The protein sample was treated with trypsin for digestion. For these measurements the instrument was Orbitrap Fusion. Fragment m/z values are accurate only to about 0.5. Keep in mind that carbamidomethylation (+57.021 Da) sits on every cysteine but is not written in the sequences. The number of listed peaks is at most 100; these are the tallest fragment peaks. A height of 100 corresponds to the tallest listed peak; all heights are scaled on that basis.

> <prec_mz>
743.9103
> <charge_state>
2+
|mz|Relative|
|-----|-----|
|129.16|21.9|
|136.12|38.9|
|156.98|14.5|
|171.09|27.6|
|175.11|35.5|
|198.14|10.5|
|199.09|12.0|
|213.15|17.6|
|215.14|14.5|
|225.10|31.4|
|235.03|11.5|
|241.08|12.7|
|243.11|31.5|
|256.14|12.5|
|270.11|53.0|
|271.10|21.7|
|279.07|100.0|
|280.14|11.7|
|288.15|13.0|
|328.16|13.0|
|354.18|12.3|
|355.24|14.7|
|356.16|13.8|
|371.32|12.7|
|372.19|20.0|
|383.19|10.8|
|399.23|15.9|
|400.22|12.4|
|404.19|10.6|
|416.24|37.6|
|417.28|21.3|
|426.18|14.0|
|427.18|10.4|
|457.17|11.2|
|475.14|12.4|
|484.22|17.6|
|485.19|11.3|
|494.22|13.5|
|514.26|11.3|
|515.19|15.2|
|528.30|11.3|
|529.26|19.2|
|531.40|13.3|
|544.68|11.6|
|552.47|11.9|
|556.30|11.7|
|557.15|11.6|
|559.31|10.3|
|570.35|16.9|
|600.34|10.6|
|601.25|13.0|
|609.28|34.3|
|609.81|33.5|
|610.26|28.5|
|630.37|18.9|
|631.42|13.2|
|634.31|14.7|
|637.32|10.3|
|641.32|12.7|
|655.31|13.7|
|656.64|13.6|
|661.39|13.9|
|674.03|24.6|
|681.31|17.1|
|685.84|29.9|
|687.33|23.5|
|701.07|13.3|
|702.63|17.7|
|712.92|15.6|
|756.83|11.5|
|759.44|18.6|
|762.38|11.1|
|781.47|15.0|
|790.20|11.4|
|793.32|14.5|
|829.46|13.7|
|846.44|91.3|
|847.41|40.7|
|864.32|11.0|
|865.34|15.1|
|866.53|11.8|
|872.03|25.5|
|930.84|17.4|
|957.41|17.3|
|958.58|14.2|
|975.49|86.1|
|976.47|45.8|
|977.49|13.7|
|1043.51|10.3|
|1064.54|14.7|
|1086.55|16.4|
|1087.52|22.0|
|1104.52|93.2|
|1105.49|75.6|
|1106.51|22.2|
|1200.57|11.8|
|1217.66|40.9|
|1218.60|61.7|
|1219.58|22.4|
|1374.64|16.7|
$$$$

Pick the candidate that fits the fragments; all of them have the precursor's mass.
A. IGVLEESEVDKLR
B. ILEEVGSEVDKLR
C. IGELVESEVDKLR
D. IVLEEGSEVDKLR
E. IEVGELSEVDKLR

A - IGVLEESEVDKLR. The b and y ions that match come to 19 for A, 13 for B, 13 for C, 12 for D and 15 for E.

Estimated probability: 99%
Peak annotations:
1104.52	y9+
846.44	y7+
975.49	y8+
1105.49	y9+ isotope
270.11	b3+
976.47	y8+ isotope
1217.66	y10+
847.41	y7+ isotope
416.24	y3+
175.11	y1+
609.28	y10++
171.09	b2+
687.33	y12++
1087.52	y9-NH3+
630.37	y5+
759.44	y6+
484.22	a5+
1086.55	y9-H2O+
399.23	y3-NH3+
355.24	a4+
494.22	b5-H2O+
531.40	y4+
288.15	y2+
641.32	b6+
1200.57	y10-NH3+
514.26	y4-NH3+
383.19	b4+